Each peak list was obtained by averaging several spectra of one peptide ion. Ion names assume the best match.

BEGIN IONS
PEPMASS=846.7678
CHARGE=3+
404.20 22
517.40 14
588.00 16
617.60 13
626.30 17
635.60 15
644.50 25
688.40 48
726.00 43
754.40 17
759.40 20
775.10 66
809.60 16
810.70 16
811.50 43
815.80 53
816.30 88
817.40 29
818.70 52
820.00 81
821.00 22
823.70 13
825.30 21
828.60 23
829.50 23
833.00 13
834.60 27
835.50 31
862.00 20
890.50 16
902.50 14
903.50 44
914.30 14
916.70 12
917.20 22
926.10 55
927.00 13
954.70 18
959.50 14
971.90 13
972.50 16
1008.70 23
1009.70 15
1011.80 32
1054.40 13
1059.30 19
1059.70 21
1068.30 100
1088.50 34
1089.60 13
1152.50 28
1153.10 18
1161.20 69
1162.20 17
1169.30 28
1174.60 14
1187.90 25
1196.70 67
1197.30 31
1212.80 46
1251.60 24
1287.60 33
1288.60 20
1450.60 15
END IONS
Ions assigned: {"y3": 404.20, "y4": 517.40, "y6": 688.40, "y7": 759.40, "y8": 816.30, "y9": 903.50, "y11": 1088.50, "y12": 1251.60, "y12(2+)": 626.30, "y17(2+)": 902.50, "y19(2+)": 1054.40, "b10": 1174.60, "b10(2+)": 588.00, "b11": 1287.60, "b11(2+)": 644.50, "b12": 1450.60, "b12(2+)": 726.00, "b13(2+)": 754.40, "b14(2+)": 818.70, "b15(2+)": 862.00, "b16(2+)": 890.50, "b17(2+)": 926.10, "b18(2+)": 954.70, "b19(2+)": 1011.80, "b20(2+)": 1068.30, "b21(2+)": 1161.20, "b14-H2O(2+)": 809.60, "y8 isotope": 817.40, "y11 isotope": 1089.60, "b11 isotope": 1288.60}
Candidate: FGNLFRPDNIIYGQSGAGNIWAK 0.99
Mods: none | Intensity explained: 51% | Bonds covered: 14 of 22 | Order not fixed by the main ion series: F1-L4, F5-R6, P7-I10, A22-K23

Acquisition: The sample analysed here came from Schizosaccharomyces pombe. How were the ions fragmented? By CID. The fragment scans are low resolution (about ±0.5 m/z).